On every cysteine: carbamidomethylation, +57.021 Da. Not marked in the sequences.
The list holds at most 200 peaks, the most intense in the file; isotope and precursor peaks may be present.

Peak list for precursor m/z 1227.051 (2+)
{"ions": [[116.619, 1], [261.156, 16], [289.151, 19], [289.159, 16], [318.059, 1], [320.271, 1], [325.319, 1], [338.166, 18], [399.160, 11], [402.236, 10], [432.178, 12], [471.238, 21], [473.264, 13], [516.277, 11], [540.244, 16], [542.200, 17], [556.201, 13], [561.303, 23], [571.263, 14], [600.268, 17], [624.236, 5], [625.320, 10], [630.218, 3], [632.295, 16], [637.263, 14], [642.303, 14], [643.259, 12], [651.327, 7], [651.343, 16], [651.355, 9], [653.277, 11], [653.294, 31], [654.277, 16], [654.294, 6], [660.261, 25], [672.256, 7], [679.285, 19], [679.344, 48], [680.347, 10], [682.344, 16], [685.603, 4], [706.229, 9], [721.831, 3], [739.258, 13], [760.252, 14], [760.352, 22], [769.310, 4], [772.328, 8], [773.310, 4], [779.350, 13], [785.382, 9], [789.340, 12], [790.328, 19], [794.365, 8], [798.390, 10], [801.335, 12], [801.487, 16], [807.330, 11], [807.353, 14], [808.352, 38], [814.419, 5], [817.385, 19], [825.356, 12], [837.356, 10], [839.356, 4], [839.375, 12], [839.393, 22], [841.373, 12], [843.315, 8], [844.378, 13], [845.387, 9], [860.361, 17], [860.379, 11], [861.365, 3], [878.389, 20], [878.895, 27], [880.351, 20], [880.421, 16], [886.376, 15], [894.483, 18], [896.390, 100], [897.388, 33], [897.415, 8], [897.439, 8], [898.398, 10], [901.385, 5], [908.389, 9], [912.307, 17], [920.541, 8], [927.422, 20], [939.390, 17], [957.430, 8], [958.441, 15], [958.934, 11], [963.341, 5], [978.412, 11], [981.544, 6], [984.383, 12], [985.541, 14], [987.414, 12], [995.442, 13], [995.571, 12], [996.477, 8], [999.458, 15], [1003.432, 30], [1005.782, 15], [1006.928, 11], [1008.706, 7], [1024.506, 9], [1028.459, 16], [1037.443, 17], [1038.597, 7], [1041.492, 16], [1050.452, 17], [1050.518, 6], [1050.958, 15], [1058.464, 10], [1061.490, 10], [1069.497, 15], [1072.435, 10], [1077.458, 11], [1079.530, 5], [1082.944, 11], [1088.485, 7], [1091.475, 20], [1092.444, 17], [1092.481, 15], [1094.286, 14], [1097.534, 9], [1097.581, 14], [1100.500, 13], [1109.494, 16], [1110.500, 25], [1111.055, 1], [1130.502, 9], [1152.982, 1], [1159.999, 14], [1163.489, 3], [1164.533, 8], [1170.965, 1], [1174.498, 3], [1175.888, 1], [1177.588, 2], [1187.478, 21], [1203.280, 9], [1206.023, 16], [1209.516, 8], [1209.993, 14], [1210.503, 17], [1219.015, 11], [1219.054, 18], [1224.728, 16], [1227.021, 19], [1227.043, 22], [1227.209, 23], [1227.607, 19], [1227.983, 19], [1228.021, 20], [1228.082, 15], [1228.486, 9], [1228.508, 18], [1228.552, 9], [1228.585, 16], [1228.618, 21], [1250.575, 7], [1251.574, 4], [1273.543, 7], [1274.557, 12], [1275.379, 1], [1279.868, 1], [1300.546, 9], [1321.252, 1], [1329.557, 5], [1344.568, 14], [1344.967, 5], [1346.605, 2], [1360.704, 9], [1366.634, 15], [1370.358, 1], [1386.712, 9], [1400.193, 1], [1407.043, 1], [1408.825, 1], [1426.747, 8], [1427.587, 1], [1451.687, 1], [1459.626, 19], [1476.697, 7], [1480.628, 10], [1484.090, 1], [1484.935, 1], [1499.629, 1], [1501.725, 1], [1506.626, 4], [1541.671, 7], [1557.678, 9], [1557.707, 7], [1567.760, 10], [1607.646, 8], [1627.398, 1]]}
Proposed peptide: [+26.0157]-VYINYYDMNAANVGWNNSTFA (prob. 35%)
Precursor neutral mass: 2452.087 Da
Annotated peaks: 896.390 -> y8, 679.344 -> b5, 897.388 -> y8 M+1, 653.294 -> y6, 1227.043 -> precursor^2, 878.389 -> y8-H2O, 1091.475 -> y10-H2O, 289.151 -> b2, 338.166 -> y3, 1092.444 -> y10-NH3, 261.156 -> a2, 651.343 -> a5, 1109.494 -> y10, 1092.481 -> y10-H2O M+1, 1344.568 -> b11, 995.442 -> y9, 556.201 -> NYYD internal, 839.375 -> y7, 516.277 -> b4, 978.412 -> y9-NH3, 898.398 -> y8 M+2, 680.347 -> b5 M+1, 402.236 -> b3, 1557.678 -> b13, 957.430 -> b7, 1273.543 -> b10, 1088.485 -> b8, 654.294 -> y6 M+1, 1163.489 -> y11-NH3

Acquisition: Species: Homo sapiens. Sample details: material: esophagogastric junction tissue. Proteolysis: trypsin. Measurements were performed with autoflex as the instrument.